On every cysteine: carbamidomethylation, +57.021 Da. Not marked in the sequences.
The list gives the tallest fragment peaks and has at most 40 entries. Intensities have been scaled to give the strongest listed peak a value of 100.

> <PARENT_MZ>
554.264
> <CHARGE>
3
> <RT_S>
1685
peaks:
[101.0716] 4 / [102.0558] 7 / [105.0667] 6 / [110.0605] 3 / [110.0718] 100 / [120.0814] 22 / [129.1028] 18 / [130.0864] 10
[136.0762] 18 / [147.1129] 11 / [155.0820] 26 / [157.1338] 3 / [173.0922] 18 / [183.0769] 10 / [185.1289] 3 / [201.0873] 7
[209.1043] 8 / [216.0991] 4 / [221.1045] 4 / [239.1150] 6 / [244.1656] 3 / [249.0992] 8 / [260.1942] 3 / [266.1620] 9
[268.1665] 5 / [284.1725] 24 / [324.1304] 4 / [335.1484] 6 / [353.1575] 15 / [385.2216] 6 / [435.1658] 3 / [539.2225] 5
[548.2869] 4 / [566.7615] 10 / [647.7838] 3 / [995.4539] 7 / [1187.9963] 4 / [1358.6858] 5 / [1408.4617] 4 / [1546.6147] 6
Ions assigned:
immonium Q 101.0716
a(1) 102.0558
immonium H 110.0718
immonium F 120.0814
y(1)-H2O 129.1028
y(1)-NH3 130.0864
immonium Y 136.0762
y(1) 147.1129
internal AI-CO 157.1338
a(2) 173.0922
b(2)-H2O 183.0769
internal AI 185.1289
b(2) 201.0873
internal HA 209.1043
internal SQ 216.0991
internal TH-H2O 221.1045
internal TH 239.1150
y(2)-H2O 266.1620
y(2) 284.1725
internal HAD 324.1304
internal SQH-H2O 335.1484
internal SQH 353.1575
y(3) 385.2216
y(4) 548.2869
y(9)²⁺ 566.7615
y(8) 995.4539
Peptide call: EAISQHADFNYTHK - 0.99
Calculated mass: 1659.7641 Da; Intensity explained: 80%; From protein: Elongation factor G (fusA, A0A0B7GY56); Precursor neutral mass: 1659.770 Da

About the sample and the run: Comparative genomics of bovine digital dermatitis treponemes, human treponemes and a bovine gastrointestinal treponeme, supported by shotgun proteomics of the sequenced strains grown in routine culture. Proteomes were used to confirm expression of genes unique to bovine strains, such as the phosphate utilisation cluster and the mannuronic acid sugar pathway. Cleaved with trypsin. Instrument | Q Exactive.